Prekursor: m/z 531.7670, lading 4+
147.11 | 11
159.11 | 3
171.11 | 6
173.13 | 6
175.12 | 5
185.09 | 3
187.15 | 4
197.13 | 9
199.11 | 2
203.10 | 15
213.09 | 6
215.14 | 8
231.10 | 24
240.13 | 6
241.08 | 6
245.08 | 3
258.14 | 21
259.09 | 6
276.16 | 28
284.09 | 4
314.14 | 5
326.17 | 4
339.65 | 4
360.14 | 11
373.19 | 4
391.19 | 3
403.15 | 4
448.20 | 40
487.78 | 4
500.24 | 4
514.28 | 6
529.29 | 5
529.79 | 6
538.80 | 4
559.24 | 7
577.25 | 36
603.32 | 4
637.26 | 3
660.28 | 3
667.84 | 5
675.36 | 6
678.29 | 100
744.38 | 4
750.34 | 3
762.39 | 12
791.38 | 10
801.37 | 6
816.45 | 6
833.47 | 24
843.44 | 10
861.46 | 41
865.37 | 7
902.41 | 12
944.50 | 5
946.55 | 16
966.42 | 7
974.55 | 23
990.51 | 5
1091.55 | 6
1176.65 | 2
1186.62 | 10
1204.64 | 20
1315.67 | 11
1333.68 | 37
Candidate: KRFENSVITEEITEGDEK
Probability correct: 99%
Mods: none | Chemical formula: C90H146N24O35 | Matched intensity: 84% | Bond coverage: 12 of 17 | Taxon: Sordaria macrospora | Precursor neutral mass: 2123.039 Da | Order not fixed by the main ion series: K1-N5, T9-E10
Interpreted peaks:
147.11 | 11 (y1)
159.11 | 3 (n/a)
171.11 | 6 (n/a)
173.13 | 6 (n/a)
175.12 | 5 (n/a)
185.09 | 3 (n/a)
187.15 | 4 (int IT-CO)
197.13 | 9 (int IT-H2O)
199.11 | 2 (n/a)
203.10 | 15 (int TE-CO)
213.09 | 6 (int TE-H2O)
215.14 | 8 (int IT)
231.10 | 24 (int TE)
240.13 | 6 (n/a)
241.08 | 6 (int EE-H2O)
245.08 | 3 (int DE)
258.14 | 21 (y2-H2O)
259.09 | 6 (int EE)
276.16 | 28 (y2)
284.09 | 4 (n/a)
314.14 | 5 (n/a)
326.17 | 4 (n/a)
339.65 | 4 (y6²⁺)
360.14 | 11 (int TEE)
373.19 | 4 (b6-NH3²⁺)
391.19 | 3 (y3)
403.15 | 4 (int TEGD)
448.20 | 40 (y4)
487.78 | 4 (b8²⁺)
500.24 | 4 (n/a)
514.28 | 6 (n/a)
529.29 | 5 (b9-H2O²⁺)
529.79 | 6 (b9-NH3²⁺)
538.80 | 4 (n/a)
559.24 | 7 (y5-H2O)
577.25 | 36 (y5)
603.32 | 4 (n/a)
637.26 | 3 (n/a)
660.28 | 3 (y6-H2O)
667.84 | 5 (n/a)
675.36 | 6 (b5)
678.29 | 100 (y6)
744.38 | 4 (b6-H2O)
750.34 | 3 (n/a)
762.39 | 12 (b6)
791.38 | 10 (y7)
801.37 | 6 (n/a)
816.45 | 6 (n/a)
833.47 | 24 (a7)
843.44 | 10 (b7-H2O)
861.46 | 41 (b7)
865.37 | 7 (n/a)
902.41 | 12 (y8-H2O)
944.50 | 5 (n/a)
946.55 | 16 (a8)
966.42 | 7 (n/a)
974.55 | 23 (b8)
990.51 | 5 (n/a)
1091.55 | 6 (n/a)
1176.65 | 2 (a10)
1186.62 | 10 (b10-H2O)
1204.64 | 20 (b10)
1315.67 | 11 (b11-H2O)
1333.68 | 37 (b11)

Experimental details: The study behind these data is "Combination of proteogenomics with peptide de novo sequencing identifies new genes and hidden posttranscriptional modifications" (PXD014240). The sample is from Sordaria macrospora. Experimental condition: strain: R19027 (wild type); genotype: wild type; genome: PRJNA391581; material: mycelium; time: 7 days; medium: BMM liquid medium; method: trypsin digestion, pH 8. The protease here was trypsin.